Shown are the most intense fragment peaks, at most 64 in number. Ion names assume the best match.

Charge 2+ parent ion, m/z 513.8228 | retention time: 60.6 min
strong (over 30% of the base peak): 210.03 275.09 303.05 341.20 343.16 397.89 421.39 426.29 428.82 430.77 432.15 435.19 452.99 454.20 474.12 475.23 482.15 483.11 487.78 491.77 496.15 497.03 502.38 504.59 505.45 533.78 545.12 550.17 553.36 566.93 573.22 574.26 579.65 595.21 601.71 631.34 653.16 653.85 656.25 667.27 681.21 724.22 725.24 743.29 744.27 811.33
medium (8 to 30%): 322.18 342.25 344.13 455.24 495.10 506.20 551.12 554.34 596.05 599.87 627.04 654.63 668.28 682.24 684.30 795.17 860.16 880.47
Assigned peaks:
343.16 → y3
474.12 → y4
573.22 → y5
743.29 → y7
428.82 → y8++
341.20 → b4
454.20 → b5
553.36 → b6
684.30 → b7
880.47 → b9
504.59 → p-H2O++
455.24 → b5 M+1
554.34 → b6 M+1
Best match: LGLGLVMPVK
How sure: 0.99
Precursor error: +0.3 ppm
Matched intensity: 24%
Bonds covered: 7 of 9
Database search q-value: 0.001
Measured neutral mass: 1025.631 Da

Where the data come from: The proteins were cleaved with trypsin. The peptide ions were fragmented by CID. Fragments were measured at unit resolution, so match them within 0.5 m/z.